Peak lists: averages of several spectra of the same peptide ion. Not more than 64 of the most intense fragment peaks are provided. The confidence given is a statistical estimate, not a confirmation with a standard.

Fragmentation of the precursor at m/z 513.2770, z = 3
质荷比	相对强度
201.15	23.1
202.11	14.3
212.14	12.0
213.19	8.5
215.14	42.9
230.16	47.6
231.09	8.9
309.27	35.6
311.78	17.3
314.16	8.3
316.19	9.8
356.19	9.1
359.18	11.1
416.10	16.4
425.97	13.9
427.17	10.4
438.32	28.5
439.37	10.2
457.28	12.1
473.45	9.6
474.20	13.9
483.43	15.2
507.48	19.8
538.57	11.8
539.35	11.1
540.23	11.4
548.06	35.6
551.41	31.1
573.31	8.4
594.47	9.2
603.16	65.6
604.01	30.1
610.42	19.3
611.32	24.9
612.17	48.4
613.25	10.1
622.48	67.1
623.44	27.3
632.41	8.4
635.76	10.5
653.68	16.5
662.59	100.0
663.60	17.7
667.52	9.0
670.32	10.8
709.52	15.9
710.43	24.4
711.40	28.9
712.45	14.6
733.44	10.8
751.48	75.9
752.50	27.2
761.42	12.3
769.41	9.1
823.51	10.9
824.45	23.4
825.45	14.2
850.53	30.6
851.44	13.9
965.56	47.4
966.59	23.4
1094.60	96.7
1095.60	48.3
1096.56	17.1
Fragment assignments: y4 at 551.41 | y5 +A at 622.48 | y5++ at 311.78 | y6 +E at 751.48 | y7 +V at 850.53 | y7++ at 425.97 | y8 +D at 965.56 | y8++ at 483.43 | y9 +E at 1094.60 | y9++ at 548.06 | y10++ +Q at 612.17 | y11++ +T at 662.59 | b2 +TL at 215.14 | b3 +T at 316.19 | b5 +QE at 573.31 | b6-H2O at 670.32 | b7-H2O at 769.41 | parent-H2O+++ at 507.48 | y5 isotope at 623.44 | y6 isotope at 752.50 | y7 isotope at 851.44 | y8 isotope at 966.59 | y9 isotope at 1095.60
ID: TLTQEDVEAL[Label:13C(6)]EKR
Estimated confidence: 99%
Alternative assignments: -
Chemical formula: C58[13C]6H110N18O25 | Calculated monoisotopic mass: 1536.8091 Da | Bond coverage: 8 of 12 | Protein match: Threonine--tRNA ligase (thrS, P0A8M3) | Taxon: Escherichia coli | Order not shown by the fragments: T1-L2, L10-R13

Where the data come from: Species of origin: Escherichia coli. Fragmented by HCD. Fragment tolerance: 0.5 m/z.